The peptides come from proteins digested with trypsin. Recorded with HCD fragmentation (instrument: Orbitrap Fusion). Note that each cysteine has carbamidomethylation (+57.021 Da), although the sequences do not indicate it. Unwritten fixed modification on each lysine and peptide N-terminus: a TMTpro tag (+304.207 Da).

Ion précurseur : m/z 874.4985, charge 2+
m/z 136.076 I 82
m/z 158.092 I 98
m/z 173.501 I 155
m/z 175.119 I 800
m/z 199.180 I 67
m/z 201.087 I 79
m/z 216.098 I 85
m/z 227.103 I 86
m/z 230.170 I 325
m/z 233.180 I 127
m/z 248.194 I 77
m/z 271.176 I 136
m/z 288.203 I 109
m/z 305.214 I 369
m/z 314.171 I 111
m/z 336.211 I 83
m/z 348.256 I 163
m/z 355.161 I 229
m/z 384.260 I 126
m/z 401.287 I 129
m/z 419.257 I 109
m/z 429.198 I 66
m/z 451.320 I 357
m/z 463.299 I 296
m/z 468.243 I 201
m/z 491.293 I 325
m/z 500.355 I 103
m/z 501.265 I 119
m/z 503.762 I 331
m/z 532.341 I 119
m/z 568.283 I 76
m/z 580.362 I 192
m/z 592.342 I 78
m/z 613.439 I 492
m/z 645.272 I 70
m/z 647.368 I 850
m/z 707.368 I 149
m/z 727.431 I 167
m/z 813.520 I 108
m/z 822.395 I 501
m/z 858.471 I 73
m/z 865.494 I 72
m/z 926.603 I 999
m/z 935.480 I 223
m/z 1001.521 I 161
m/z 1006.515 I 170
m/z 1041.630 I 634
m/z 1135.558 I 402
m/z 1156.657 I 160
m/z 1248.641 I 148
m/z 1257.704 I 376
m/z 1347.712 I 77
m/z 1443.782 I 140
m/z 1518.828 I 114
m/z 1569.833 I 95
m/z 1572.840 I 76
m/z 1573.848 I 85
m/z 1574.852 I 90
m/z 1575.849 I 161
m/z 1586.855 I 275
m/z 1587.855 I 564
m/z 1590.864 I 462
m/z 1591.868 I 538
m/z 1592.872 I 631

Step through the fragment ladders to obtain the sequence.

The neutral mass calculated from the precursor m/z 874.4985 and charge 2+ is 1746.982 Da.

y fragments, read from the C-terminus, starting with one water and one proton (19.018):
y1 175.119: +156.101 = R
y2 288.203: +113.084 = L/I
y3 401.287: +113.084 = L/I
y4 500.355: +99.068 = V
y5 613.439: +113.084 = L/I
y7 813.520: +200.081 = perhaps A + E (order unknown)
y8 926.603: +113.083 = L/I
y9 1041.630: +115.027 = D
y10 1156.657: +115.027 = D
y11 1257.704: +101.047 = T
Last y ion to MH+: 490.29 = W with the terminal +304.21

b ions: N-terminus first, starting mass one proton (1.007):
b1 491.293: +490.286 = W with the terminal +304.21
b2 592.342: +101.049 = T
b3 707.368: +115.026 = D
b4 822.395: +115.027 = D
b5 935.480: +113.085 = L/I
b6 1006.515: +71.035 = A
b7 1135.558: +129.043 = E
b8 1248.641: +113.083 = L/I
b9 1347.712: +99.071 = V
Gap between the last b ion and the whole peptide (MH+, less water): 382.27 = residues left unassigned

Match: WTDDLAELVLLR, calculated mass 1746.984 Da. The ladders do not distinguish L from I.

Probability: 99%
Peak assignments:
158.09 y1-NH3
175.12 y1
201.09 internal AE
271.18 y2-NH3
288.20 y2
305.21 cleaved tag
314.17 internal LAE
384.26 y3-NH3
401.29 y3
429.20 internal DLAE
463.30 a1
491.29 b1
500.36 y4
592.34 b2
613.44 y5
707.37 b3
813.52 y7
822.40 b4
865.49 p-H2O^2
926.60 y8
935.48 b5
1006.52 b6
1041.63 y9
1135.56 b7
1156.66 y10
1248.64 b8
1257.70 y11
1347.71 b9